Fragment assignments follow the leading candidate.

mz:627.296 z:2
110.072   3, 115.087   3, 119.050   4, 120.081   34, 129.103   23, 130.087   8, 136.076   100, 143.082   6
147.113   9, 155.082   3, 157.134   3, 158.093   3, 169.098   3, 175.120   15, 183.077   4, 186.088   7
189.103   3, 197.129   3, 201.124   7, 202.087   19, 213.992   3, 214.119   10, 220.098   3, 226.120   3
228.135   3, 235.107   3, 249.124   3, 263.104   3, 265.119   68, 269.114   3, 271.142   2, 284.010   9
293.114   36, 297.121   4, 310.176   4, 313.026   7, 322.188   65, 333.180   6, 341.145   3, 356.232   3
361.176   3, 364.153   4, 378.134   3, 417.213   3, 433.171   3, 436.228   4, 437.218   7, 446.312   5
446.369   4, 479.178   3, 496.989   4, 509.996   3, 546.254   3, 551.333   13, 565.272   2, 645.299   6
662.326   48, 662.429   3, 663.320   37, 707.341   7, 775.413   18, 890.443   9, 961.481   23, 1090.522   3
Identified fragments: 175.12 y1+ +R; 322.19 y2+ +F; 436.23 y3+ +N; 565.27 y4+ +E; 662.33 y5+ +P; 775.41 y6+ +L; 890.44 y7+ +N(+0.98); 961.48 y8+ +A; 1090.52 y9+ +E; 293.11 b2+ +YE; 364.15 b3+ +A; 479.18 b4+ +N(+0.98); 158.09 y1-NH3+; 645.30 y5-NH3+; 265.12 a2+; 341.15 internal-PEN; 120.08 F immonium; 136.08 Y immonium
ID: YEAN(+0.98)LPENFR
Confidence: very high
Could also be: none found
Modified residues: deamidation on N4; Chemical formula: C56H80N14O19; Calculated mass: 1252.5724 Da; Bond coverage: 9 of 9; Protein: Stromal membrane-associated protein 1 (SMAP1, Q8IYB5); Position in protein: 98-107; Protein's organism: Homo sapiens

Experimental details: The analysed material came from Homo sapiens. The technique used to fragment the peptides was HCD.